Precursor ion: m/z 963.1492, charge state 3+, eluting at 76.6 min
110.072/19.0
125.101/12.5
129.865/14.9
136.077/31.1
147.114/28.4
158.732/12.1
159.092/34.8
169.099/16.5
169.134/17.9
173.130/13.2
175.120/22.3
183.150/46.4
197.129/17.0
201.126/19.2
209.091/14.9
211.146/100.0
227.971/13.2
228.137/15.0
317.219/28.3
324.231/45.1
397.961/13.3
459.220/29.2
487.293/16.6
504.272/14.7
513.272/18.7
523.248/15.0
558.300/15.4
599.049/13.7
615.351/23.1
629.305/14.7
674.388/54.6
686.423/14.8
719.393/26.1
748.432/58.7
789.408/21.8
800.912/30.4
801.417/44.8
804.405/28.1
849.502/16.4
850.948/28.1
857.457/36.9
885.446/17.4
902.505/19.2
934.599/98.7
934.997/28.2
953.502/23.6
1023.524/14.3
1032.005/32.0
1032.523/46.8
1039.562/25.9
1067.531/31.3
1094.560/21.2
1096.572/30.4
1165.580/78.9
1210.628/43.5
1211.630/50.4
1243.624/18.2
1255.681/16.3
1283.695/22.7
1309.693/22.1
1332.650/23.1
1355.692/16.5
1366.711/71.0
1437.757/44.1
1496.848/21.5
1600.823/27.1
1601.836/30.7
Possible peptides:
  VASSNVPVAPYEEVITHGFTLDEN(deam)GLK: 85%
Mods: deamidation on N24; Molecular formula: C129H199N31O44; Precursor error: -1.0 ppm; Intensity explained: 17%; Cleavages seen: 8 of 26; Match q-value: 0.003; From protein: Isoleucine--tRNA ligase, mitochondrial (ISM1, P48526); Location: 642-668; Measured neutral mass: 2886.426 Da; Residues whose order the peaks leave open: V1-N5, P7-V8, P10-I15, T16-T20, L21-N24, G25-L26
Labelled peaks: 110.07 imm(H), 136.08 imm(Y), 147.11 y1, 317.22 y3, 459.22 b5, 789.41 y7, 1032.01 y18 2+, 1067.53 y19 2+, 1165.58 y21 2+, 1332.65 y12

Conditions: Organism: Saccharomyces cerevisiae. Recorded for this sample: material: mitochondria; genotype: fmp40 deletion; method: Orbitrap Exploris 480, DDA positive mode. Cleavage enzyme: trypsin. Fragmentation by HCD.